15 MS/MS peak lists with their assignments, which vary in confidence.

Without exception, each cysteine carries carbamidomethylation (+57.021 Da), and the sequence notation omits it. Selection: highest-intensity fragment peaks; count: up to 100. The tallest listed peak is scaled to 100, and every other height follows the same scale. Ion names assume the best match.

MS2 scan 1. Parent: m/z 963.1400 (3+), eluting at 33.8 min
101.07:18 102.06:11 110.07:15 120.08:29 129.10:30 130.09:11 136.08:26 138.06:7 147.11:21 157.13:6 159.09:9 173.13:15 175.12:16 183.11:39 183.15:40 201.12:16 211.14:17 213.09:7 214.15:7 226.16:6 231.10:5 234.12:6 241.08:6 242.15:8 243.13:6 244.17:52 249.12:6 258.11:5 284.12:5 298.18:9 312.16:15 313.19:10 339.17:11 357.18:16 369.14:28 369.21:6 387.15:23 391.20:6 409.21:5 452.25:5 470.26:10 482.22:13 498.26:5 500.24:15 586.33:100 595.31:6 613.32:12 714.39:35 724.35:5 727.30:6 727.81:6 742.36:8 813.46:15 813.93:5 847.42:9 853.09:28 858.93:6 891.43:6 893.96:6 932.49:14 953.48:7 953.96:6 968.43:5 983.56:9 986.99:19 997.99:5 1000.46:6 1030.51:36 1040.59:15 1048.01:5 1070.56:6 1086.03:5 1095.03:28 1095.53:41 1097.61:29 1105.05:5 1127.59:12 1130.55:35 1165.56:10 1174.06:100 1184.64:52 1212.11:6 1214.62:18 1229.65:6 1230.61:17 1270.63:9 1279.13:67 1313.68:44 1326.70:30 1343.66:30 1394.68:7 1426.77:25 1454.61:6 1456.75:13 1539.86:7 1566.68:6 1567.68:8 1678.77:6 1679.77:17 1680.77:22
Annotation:
- y1, 175.12
- y8, 932.49
- y15^2, 893.96
- y17^2, 986.99
- y18^2, 1030.51
- y19^2, 1095.03
- y20^2, 1130.55
- y21^2, 1174.06
- y22^2, 1230.61
- y23^2, 1279.13
- y23^3, 853.09
- y24^2, 1343.66
- b2, 201.12
- y19-H2O^2, 1086.03
- y21-NH3^2, 1165.56
- y23-NH3^2, 1270.63
- b2-H2O, 183.11
- b3-H2O, 312.16
- b4-H2O, 409.21
- b16-H2O^2, 847.42
- a2, 173.13
- PIS internal, 298.18
- EQV-H2O internal, 339.17
- EQV internal, 357.18
- PISA internal, 369.21
- PISAE internal, 498.26
- Imm-Q, 101.07
- Imm-E, 102.06
- y19^2 13C, 1095.53
Possible sequences:
1) VTEPISAESGEQVERVNEPSILEMSR via the M+1 peak 0.90
Observed mass: 2886.398 Da (M+1 peak)

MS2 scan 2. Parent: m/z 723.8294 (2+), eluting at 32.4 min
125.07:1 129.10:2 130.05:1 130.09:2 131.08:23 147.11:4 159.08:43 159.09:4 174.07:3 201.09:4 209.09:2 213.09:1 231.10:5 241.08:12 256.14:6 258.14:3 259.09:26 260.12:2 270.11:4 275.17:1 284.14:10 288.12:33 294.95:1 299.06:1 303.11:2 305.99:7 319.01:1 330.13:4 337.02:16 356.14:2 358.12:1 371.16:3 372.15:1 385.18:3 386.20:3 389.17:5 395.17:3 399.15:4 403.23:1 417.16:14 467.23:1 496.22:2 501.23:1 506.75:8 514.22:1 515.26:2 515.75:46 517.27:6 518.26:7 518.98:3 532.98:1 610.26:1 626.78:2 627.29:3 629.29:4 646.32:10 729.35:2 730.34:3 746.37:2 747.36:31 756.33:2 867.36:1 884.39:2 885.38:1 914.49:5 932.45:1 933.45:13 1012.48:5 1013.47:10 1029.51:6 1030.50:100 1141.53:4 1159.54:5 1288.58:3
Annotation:
- y1, 147.11
- y2, 275.17
- y3, 403.23
- y4, 518.26
- y5, 646.32
- y6, 747.36
- y7, 933.45
- y7^2, 467.23
- y8, 1030.50
- y8^2, 515.75
- y9, 1159.54
- y10, 1288.58
- b2, 159.08
- b3, 288.12
- b4, 417.16
- b5, 514.22
- y1-H2O, 129.10
- y1-NH3, 130.09
- y2-NH3, 258.14
- y3-NH3, 386.20
- y4-NH3, 501.23
- y5-NH3, 629.29
- y6-H2O, 729.35
- y6-NH3, 730.34
- y8-H2O, 1012.48
- y8-NH3, 1013.47
- y8-H2O^2, 506.75
- y9-H2O, 1141.53
- b3-H2O, 270.11
- b4-H2O, 399.15
- a2, 131.08
- a3, 260.12
- a4, 389.17
- AE internal, 201.09
- EE-CO internal, 231.10
- EE-H2O internal, 241.08
- PW-CO internal, 256.14
- EE internal, 259.09
- PW internal, 284.14
- AEE internal, 330.13
- EEP internal, 356.14
- QN(+0.98)Q internal, 372.15
- PWT internal, 385.18
- PWTQN(+0.98)Q internal, 756.33
- Imm-W, 159.09
Possible sequences:
1) SAEEPWTQN(+0.98)QQK 0.85
2) SAEEPWTQ(+0.98)NQQK 0.10
3) SAEEPWTQNQ(+0.98)QK 0.05
Observed mass: 1445.644 Da

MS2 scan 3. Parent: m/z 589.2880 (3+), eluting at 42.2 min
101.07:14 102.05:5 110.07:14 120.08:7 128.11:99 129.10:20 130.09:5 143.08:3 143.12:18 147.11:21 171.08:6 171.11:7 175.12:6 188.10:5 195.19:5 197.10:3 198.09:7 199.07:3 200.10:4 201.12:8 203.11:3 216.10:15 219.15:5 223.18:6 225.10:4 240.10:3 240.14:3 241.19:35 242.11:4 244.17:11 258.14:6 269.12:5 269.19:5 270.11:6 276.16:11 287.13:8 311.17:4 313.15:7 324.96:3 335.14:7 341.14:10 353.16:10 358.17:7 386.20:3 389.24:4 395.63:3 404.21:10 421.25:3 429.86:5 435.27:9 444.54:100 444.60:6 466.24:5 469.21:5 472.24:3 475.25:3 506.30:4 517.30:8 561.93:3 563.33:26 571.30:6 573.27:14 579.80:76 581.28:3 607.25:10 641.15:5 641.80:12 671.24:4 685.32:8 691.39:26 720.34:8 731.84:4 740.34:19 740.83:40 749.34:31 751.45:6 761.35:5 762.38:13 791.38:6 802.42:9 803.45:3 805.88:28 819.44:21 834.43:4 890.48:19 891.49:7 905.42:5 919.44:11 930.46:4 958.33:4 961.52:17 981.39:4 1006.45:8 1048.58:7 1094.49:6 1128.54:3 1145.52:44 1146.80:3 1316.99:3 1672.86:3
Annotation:
- y1, 147.11
- y2, 276.16
- y3, 404.21
- y4, 517.30
- y8, 919.44
- y10, 1145.52
- y10^2, 573.27
- y11^2, 641.80
- y12^2, 685.32
- y13^2, 749.34
- y14^2, 805.88
- b2, 269.19
- b5^2, 311.17
- y1-H2O, 129.10
- y1-NH3, 130.09
- y2-H2O, 258.14
- y3-H2O, 386.20
- y13-H2O^2, 740.34
- y13-NH3^2, 740.83
- a1, 128.11
- a2, 241.19
- QSH-H2O internal, 335.14
- QSH internal, 353.16
- IQSH internal, 466.24
- Imm-Q, 101.07
- Imm-E, 102.05
- Imm-H, 110.07
Possible sequences:
1) (+42.01)-LIQSHPESAEDLQEK 0.99
Observed mass: 1764.842 Da

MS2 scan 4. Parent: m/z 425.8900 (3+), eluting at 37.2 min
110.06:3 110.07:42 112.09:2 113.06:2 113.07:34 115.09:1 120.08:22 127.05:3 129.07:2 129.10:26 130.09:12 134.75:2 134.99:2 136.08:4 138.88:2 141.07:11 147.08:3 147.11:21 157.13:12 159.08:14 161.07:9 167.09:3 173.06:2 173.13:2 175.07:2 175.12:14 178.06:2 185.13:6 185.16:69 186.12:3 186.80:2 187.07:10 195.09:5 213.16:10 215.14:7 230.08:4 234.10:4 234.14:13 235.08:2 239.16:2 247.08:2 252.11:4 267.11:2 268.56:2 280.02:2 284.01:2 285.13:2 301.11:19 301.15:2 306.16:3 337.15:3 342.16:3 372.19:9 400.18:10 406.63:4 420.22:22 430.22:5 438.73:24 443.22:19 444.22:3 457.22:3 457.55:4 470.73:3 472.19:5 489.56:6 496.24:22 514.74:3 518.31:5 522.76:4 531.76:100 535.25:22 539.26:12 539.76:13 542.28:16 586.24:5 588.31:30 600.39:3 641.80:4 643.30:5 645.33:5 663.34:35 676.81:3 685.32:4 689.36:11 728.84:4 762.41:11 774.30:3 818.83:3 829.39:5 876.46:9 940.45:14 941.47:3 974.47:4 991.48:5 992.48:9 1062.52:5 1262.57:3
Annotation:
- y1, 147.11
- y2, 234.14
- y3, 420.22
- y4, 535.25
- y5, 663.34
- y6, 762.41
- y7, 876.46
- y7^2, 438.73
- y8, 991.48
- y8^2, 496.24
- y9, 1062.52
- y9^2, 531.76
- y10^2, 588.31
- b2, 213.16
- y1-H2O, 129.10
- y1-NH3, 130.09
- y5-H2O, 645.33
- y7-NH3^2, 430.22
- y9-H2O^2, 522.76
- a2, 185.16
- IA-CO internal, 157.13
- AD-CO internal, 159.08
- IA internal, 185.13
- AD internal, 187.07
- DN internal, 230.08
- ADN internal, 301.11
- ADNV internal, 400.18
- y8 13C, 992.48
Possible sequences:
1) VIADNVKDWSK via the M+1 peak 0.90
Observed mass: 1274.648 Da (M+1 peak)

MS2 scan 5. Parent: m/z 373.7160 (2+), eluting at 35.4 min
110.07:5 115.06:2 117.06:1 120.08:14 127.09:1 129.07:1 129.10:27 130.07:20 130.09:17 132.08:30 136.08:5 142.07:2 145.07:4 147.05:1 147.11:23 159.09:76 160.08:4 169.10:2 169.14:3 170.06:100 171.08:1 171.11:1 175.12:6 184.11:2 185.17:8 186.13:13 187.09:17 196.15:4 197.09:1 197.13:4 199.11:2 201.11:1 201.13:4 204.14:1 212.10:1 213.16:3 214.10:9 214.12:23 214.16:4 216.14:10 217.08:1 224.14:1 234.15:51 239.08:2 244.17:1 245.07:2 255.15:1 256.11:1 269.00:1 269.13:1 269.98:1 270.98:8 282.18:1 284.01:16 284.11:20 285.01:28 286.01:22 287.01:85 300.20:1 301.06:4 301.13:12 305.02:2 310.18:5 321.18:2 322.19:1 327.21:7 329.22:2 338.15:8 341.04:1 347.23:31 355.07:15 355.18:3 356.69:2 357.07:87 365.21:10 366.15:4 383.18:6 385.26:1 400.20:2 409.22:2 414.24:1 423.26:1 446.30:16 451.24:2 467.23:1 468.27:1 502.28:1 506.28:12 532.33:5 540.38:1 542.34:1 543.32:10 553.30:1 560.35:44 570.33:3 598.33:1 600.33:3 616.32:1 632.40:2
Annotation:
- y1, 147.11
- y2, 234.15
- y3, 347.23
- y4, 446.30
- y5, 560.35
- b2, 301.13
- b3, 400.20
- y1-H2O, 129.10
- y1-NH3, 130.09
- y2-H2O, 216.14
- y3-H2O, 329.22
- y5-H2O, 542.34
- y5-NH3, 543.32
- b2-NH3, 284.11
- b3-NH3, 383.18
- precursor-NH3^2, 365.21
- VIS-H2O internal, 282.18
- VIS internal, 300.20
- NVI internal, 327.21
- NVIS internal, 414.24
- Imm-W, 159.09
Possible sequences:
1) WNVISK 0.99
Observed mass: 745.417 Da

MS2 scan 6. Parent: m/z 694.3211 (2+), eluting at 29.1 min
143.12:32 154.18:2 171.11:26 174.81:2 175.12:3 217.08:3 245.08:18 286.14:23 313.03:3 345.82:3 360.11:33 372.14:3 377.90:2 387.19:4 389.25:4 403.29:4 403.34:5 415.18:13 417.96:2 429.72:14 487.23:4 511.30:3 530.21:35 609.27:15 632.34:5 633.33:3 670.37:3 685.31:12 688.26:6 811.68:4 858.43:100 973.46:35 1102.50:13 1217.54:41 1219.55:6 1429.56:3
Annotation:
- y1, 175.12
- y3, 389.25
- y5, 632.34
- y7, 858.43
- y7^2, 429.72
- y8, 973.46
- y8^2, 487.23
- y9, 1102.50
- y10, 1217.54
- y10^2, 609.27
- b2, 171.11
- b3, 286.14
- b4, 415.18
- b5, 530.21
- a2, 143.12
- a4, 387.19
- precursor-H2O^2, 685.31
- DE-CO internal, 217.08
- DE internal, 245.08
- DED internal, 360.11
Possible sequences:
1) AVDEDPENQ(+0.98)TLR 0.55
2) AVDEDPEN(+0.98)QTLR 0.45
Observed mass: 1386.628 Da

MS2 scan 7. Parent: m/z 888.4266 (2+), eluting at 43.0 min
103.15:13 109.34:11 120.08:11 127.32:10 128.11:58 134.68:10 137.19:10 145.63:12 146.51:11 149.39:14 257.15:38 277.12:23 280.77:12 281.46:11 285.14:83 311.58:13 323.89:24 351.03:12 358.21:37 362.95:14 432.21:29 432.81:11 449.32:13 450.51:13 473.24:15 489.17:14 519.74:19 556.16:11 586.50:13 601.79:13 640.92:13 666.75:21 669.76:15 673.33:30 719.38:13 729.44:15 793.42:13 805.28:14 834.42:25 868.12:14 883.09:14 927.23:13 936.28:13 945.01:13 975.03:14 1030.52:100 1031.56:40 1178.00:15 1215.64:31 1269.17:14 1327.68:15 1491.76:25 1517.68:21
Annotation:
- y3, 358.21
- y4, 473.24
- y6, 719.38
- y7, 834.42
- y9, 1030.52
- b2, 285.14
- b3, 432.21
- a1, 128.11
- a2, 257.15
- Imm-F, 120.08
Possible sequences:
1) (+42.01)-IEFEGQPVDFVDPNK 0.90
Observed mass: 1774.839 Da

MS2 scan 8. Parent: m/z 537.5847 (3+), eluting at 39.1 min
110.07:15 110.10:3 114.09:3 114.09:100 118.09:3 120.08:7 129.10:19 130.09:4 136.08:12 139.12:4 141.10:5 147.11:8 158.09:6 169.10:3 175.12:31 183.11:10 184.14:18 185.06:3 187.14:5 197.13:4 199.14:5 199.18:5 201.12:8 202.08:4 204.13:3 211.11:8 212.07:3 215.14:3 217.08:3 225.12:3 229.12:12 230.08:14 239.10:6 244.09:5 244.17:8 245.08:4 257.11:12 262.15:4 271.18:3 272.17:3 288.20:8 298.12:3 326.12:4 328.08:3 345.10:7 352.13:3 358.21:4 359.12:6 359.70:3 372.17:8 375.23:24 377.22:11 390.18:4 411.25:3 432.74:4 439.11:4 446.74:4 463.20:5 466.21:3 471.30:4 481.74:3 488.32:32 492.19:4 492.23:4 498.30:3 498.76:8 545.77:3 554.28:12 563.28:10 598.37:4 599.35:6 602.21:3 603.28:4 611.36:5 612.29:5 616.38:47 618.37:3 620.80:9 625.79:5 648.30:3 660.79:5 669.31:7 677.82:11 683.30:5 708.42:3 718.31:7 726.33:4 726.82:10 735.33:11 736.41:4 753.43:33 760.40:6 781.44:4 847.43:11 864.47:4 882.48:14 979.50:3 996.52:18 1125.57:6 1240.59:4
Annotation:
- y1, 175.12
- y2, 288.20
- y3, 375.23
- y4, 488.32
- y5, 616.38
- y6, 753.43
- y6^2, 377.22
- y7, 882.48
- y8, 996.52
- y8^2, 498.76
- y9, 1125.57
- y9^2, 563.28
- y10, 1240.59
- y10^2, 620.80
- y11^2, 677.82
- y12^2, 735.33
- b2, 257.11
- y1-NH3, 158.09
- y2-NH3, 271.18
- y3-NH3, 358.21
- y5-H2O, 598.37
- y5-NH3, 599.35
- y6-NH3, 736.41
- y7-H2O, 864.47
- y7-H2O^2, 432.74
- y8-NH3, 979.50
- y9-H2O^2, 554.28
- y10-NH3^2, 612.29
- y11-NH3^2, 669.31
- y12-H2O^2, 726.33
- y12-NH3^2, 726.82
- b2-H2O, 239.10
- a1, 114.09
- a2, 229.12
- LS-H2O internal, 183.11
- LS internal, 201.12
- DN-CO internal, 202.08
- DE-CO internal, 217.08
- DN internal, 230.08
- EN internal, 244.09
- DE internal, 245.08
- DND internal, 345.10
- NDE internal, 359.12
- Imm-H, 110.07
Possible sequences:
1) (+42.01)-VDNDENEHQLSLR 0.99
Observed mass: 1609.732 Da

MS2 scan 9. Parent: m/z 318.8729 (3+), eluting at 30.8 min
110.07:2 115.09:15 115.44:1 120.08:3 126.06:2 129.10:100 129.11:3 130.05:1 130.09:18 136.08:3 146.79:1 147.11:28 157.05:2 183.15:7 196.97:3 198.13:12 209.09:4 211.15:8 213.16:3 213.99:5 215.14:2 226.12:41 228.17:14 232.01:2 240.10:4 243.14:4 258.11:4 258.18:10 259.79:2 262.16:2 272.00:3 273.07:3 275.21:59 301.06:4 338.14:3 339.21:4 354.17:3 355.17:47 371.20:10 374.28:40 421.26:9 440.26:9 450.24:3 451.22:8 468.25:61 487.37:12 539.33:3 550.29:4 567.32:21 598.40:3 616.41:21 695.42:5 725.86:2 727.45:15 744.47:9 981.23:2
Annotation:
- y1, 147.11
- y2, 275.21
- y3, 374.28
- y4, 487.37
- y5, 616.41
- y6, 744.47
- y7^2, 421.26
- b2, 211.15
- b3, 339.21
- b4, 468.25
- y1-H2O, 129.10
- y1-NH3, 130.09
- y2-NH3, 258.18
- y5-H2O, 598.40
- y6-NH3, 727.45
- b4-H2O, 450.24
- b4-NH3, 451.22
- a2, 183.15
- a4, 440.26
- PQ-CO internal, 198.13
- LV internal, 213.16
- EL-CO internal, 215.14
- PQ internal, 226.12
- VK internal, 228.17
- QE-H2O internal, 240.10
- EL internal, 243.14
- QE internal, 258.11
- PQE internal, 355.17
- QEL internal, 371.20
Possible sequences:
1) IPQELVKK 0.50
2) IPQEIVKK 0.50
Observed mass: 953.597 Da

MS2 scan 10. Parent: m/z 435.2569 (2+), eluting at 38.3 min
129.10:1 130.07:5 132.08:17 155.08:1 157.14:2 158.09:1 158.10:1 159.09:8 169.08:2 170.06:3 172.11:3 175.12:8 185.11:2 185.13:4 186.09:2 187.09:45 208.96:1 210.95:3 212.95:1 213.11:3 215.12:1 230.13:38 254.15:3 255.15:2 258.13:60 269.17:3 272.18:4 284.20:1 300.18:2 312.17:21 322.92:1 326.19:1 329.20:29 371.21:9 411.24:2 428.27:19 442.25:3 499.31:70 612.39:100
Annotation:
- y1, 175.12
- y3, 329.20
- y4, 428.27
- y5, 499.31
- y6, 612.39
- b2, 258.13
- b3, 371.21
- b4, 442.25
- y1-NH3, 158.10
- y2-NH3, 215.12
- y3-NH3, 312.17
- y4-NH3, 411.24
- a2, 230.13
- PG internal, 155.08
- LA-CO internal, 157.14
- LA internal, 185.13
- VPG internal, 254.15
- WL-CO internal, 272.18
- LAV internal, 284.20
- WL internal, 300.18
- Imm-W, 159.09
Possible sequences:
1) AWLAVPGR 0.99
Observed mass: 868.499 Da

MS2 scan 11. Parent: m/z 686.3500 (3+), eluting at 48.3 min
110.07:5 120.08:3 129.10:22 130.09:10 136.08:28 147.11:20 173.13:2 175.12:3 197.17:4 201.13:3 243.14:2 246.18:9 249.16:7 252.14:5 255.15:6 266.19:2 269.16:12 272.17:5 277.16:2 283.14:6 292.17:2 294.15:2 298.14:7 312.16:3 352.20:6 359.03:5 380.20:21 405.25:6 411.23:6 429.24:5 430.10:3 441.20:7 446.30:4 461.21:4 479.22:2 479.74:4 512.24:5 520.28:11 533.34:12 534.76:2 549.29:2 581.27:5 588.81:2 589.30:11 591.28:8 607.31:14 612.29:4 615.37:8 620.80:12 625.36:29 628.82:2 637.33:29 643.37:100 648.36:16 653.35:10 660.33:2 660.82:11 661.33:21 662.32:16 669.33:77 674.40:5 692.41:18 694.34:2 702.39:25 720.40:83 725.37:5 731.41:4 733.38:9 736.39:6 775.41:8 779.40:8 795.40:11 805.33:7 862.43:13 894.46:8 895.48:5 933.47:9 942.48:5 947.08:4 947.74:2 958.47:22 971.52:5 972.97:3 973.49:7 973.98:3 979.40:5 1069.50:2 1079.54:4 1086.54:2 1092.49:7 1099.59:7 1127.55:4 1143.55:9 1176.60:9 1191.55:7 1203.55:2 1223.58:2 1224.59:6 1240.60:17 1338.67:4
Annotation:
- y1, 147.11
- y2, 246.18
- y4, 446.30
- y5, 533.34
- y6, 648.36
- y7, 795.40
- y8, 958.47
- y8^2, 479.74
- y9, 1086.54
- y10, 1143.55
- y11, 1240.60
- y11^2, 620.80
- y12^2, 669.33
- b2, 292.17
- b3, 405.25
- b4, 520.28
- b5, 607.31
- b6, 720.40
- b9, 971.52
- b10, 1099.59
- y1-H2O, 129.10
- y1-NH3, 130.09
- y7-CH4SO, 731.41
- y9-NH3, 1069.50
- y9-H2O^2, 534.76
- y11-CH4SO, 1176.60
- y11-NH3, 1223.58
- y11-CH4SO^2, 588.81
- y11-NH3^2, 612.29
- y12-CH4SO^2, 637.33
- y12-H2O^2, 660.33
- y12-NH3^2, 660.82
- b5-H2O, 589.30
- b6-H2O, 702.39
- SI-CO internal, 173.13
- SI internal, 201.13
- YL-CO internal, 249.16
- PPG internal, 252.14
- YL internal, 277.16
- PGQ internal, 283.14
- PPGQ internal, 380.20
- LDSI internal, 429.24
- YLDS internal, 479.22
- Imm-Y, 136.08
Possible sequences:
1) KYLDSIPPGQYM(+15.99)DSSLVK 0.99
Observed mass: 2056.028 Da

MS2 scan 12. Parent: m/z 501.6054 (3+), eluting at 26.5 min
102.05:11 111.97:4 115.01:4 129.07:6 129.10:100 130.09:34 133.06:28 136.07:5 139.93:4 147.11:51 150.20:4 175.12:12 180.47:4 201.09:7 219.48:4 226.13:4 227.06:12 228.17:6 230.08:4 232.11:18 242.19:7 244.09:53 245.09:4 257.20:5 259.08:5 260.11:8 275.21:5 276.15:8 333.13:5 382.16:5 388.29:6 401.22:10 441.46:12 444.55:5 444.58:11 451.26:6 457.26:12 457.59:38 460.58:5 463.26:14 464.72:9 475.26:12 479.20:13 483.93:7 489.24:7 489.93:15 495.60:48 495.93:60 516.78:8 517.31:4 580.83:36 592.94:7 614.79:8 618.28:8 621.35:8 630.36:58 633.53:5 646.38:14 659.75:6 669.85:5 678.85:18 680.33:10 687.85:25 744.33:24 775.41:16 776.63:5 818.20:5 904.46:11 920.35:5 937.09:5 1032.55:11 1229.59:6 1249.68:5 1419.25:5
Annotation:
- y1, 147.11
- y2, 275.21
- y3, 388.29
- y5, 646.38
- y6, 775.41
- y7, 904.46
- y8, 1032.55
- y8^2, 516.78
- y9^2, 580.83
- y10^2, 630.36
- y11^3, 463.26
- b2, 244.09
- b11^2, 678.85
- y1-H2O, 129.10
- y1-NH3, 130.09
- y2-H2O, 257.20
- y10-H2O^2, 621.35
- b2-NH3, 227.06
- b11-H2O^2, 669.85
- precursor-H2O^3, 495.60
- precursor-NH3^3, 495.93
- VK internal, 228.17
- LK internal, 242.19
- Imm-E, 102.05
Possible sequences:
1) DQVKKEEEELKK 0.99
Observed mass: 1501.794 Da

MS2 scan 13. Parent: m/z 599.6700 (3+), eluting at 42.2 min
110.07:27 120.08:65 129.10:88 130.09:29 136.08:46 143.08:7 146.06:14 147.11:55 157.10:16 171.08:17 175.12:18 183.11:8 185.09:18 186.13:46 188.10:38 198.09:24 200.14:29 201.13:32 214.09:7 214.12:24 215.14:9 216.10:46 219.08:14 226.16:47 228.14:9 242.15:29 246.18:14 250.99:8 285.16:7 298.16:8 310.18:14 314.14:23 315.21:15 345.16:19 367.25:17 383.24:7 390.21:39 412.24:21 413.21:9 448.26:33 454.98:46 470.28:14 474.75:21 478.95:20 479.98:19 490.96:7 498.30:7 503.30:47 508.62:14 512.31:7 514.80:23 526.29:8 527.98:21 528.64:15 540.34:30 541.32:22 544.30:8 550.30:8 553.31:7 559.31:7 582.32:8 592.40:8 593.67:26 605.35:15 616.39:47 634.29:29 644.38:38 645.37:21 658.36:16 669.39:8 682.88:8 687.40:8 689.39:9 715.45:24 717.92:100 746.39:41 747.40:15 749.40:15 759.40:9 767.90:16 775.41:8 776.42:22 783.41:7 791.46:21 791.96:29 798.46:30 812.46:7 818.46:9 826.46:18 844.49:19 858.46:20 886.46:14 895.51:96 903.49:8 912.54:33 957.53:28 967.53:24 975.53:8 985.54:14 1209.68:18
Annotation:
- y1, 147.11
- y2, 246.18
- y3, 383.24
- y4, 470.28
- y5, 541.32
- y8, 798.46
- y9, 895.51
- y9^2, 448.26
- y10^2, 512.31
- y11, 1209.68
- y11^2, 605.35
- y12^2, 669.39
- y13^2, 717.92
- y13^3, 478.95
- y14^2, 791.46
- y14^3, 527.98
- b2, 216.10
- b14^2, 776.42
- y1-H2O, 129.10
- y1-NH3, 130.09
- y10-H2O^2, 503.30
- b2-H2O, 198.09
- b3-H2O, 345.16
- b14-NH3^2, 767.90
- a2, 188.10
- precursor-H2O^3, 593.67
- PKW internal, 412.24
- PKWK internal, 540.34
- FPKW internal, 559.31
- Imm-H, 110.07
- Imm-F, 120.08
- y14^2 13C, 791.96
Possible sequences:
1) NTFPKWKPGSLASHVK 0.99
Observed mass: 1795.988 Da

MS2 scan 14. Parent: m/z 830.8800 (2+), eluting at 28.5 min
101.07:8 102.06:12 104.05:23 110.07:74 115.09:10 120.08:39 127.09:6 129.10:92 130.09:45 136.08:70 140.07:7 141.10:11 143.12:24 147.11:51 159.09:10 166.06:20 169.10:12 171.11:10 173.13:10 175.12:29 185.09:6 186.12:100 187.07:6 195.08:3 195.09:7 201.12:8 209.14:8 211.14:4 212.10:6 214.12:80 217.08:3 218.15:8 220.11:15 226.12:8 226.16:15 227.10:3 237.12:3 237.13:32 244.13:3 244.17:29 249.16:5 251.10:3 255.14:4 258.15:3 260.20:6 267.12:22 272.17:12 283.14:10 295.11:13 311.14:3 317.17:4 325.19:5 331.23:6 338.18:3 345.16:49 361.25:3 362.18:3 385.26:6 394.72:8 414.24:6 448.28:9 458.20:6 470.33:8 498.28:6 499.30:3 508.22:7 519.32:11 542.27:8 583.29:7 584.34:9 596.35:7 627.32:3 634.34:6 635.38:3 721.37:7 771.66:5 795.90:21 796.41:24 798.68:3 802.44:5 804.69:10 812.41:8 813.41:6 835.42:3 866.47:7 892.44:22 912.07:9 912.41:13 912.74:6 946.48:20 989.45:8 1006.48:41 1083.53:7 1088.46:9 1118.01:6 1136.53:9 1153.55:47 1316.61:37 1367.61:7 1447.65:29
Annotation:
- y1, 147.11
- y2, 260.20
- y3, 361.25
- y4, 448.28
- y5, 519.32
- y6, 634.34
- y7, 721.37
- y8, 835.42
- y9, 892.44
- y10, 1006.48
- y11, 1153.55
- y12, 1316.61
- y13, 1447.65
- b2, 214.12
- b3, 345.16
- b4, 508.22
- y1-H2O, 129.10
- y1-NH3, 130.09
- y10-NH3, 989.45
- y11-NH3, 1136.53
- a2, 186.12
- a3, 317.17
- DA internal, 187.07
- MY-CO internal, 267.12
- MY internal, 295.11
- YF internal, 311.14
- Imm-M, 104.05
- Imm-F, 120.08
- Imm-Y, 136.08
Possible sequences:
1) NVMYFNGNSDASTIK 0.90
Observed mass: 1659.745 Da

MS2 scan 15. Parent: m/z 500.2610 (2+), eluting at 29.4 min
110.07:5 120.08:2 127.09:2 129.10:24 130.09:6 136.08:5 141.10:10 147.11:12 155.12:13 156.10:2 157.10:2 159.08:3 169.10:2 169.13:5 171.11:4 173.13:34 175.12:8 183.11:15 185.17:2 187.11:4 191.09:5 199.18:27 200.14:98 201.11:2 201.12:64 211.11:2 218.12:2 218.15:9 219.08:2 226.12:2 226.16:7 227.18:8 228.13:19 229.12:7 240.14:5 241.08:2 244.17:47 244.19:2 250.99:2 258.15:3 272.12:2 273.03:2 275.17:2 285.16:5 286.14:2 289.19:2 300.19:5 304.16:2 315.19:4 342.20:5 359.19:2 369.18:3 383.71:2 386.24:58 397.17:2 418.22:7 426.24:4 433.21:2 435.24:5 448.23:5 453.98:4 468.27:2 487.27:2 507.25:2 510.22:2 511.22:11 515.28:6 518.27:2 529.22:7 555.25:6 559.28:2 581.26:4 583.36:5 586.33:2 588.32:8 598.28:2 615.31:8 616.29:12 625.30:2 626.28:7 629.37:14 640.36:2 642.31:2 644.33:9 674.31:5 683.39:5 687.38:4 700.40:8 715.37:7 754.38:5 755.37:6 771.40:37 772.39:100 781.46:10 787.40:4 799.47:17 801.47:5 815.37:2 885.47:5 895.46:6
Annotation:
- y1, 147.11
- y2, 218.15
- y3, 289.19
- y4, 386.24
- y6, 616.29
- y7, 715.37
- y8, 772.39
- y9, 885.47
- b2, 228.13
- b3, 285.16
- y1-H2O, 129.10
- y1-NH3, 130.09
- y2-NH3, 201.12
- y6-H2O, 598.28
- y8-H2O, 754.38
- y8-NH3, 755.37
- b2-NH3, 211.11
- a2, 200.14
- PA-CO internal, 141.10
- GV internal, 157.10
- PA internal, 169.10
- IG internal, 171.11
- PAA internal, 240.14
- GVD internal, 272.12
Possible sequences:
1) NIGVDN(+0.98)PAAK 0.99
Observed mass: 998.507 Da

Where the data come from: The sample analysed here came from Homo sapiens. Proteolysis: trypsin. The data were collected using HCD fragmentation.